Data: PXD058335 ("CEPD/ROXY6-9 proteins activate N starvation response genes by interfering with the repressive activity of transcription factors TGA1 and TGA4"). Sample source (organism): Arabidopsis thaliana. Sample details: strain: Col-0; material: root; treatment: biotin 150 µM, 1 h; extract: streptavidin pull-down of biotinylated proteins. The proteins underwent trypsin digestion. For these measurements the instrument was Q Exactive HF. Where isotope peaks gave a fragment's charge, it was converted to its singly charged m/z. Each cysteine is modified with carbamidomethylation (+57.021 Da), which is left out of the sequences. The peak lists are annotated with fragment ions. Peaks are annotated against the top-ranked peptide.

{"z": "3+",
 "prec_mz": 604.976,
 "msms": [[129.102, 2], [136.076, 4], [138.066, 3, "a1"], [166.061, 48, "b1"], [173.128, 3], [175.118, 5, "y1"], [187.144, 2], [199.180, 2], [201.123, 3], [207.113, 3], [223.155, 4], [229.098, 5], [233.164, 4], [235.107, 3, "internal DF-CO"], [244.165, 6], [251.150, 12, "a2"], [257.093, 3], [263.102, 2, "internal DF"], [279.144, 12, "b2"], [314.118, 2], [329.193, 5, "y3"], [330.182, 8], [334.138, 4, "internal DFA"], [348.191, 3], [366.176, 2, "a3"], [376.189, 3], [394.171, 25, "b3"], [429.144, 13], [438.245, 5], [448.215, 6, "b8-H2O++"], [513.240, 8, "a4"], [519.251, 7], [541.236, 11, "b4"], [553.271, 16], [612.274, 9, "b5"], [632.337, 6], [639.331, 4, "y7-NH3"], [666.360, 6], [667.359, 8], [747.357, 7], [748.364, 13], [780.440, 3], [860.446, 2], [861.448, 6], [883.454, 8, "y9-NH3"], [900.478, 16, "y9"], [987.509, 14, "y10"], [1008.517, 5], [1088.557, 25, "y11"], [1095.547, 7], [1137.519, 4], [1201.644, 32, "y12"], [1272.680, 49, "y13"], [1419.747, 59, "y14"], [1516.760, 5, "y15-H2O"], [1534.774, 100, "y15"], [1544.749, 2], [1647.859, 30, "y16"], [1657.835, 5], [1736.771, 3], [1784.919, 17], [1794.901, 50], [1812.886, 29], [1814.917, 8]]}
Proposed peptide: (+27.99)-HIDFALTSPFGGGRPGR [0.85]; another sequence or form [0.15]
Modifications: formylation on the N-terminus | Molecular formula: C81H121N25O23 | Share of listed intensity explained: 64% | Cleavages seen: 10 of 16